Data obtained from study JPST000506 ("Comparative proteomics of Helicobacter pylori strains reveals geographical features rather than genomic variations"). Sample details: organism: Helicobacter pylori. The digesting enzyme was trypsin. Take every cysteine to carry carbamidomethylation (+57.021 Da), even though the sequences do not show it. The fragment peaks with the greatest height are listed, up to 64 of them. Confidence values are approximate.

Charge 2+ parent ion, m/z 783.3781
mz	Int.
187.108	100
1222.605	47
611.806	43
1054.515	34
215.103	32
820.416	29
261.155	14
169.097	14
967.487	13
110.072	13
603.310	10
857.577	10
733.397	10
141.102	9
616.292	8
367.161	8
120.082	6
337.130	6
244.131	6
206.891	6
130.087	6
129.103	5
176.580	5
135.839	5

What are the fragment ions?
a2 = 187.11, y12 = 1222.61, y12(2+) = 611.81, y10 = 1054.52, b2 = 215.10, y8 = 820.42, y2 = 261.16, internal-PA = 169.10, y9 = 967.49, internal-PA-CO = 141.10, immonium F = 120.08, y2-NH3 = 244.13, y1-NH3 = 130.09, y1-H2O = 129.10

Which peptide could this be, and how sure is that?
1. DVEPASFSASNSINK, 0.99

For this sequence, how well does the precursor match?
The calculated m/z comes out at 783.3757, for an error of +3.0 ppm.

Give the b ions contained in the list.
b2.

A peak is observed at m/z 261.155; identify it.
The peak at m/z 261.155 is the ion y2, which here means the last 2 residues (NK), charge 1+.

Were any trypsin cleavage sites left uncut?
Missed cleavages: none.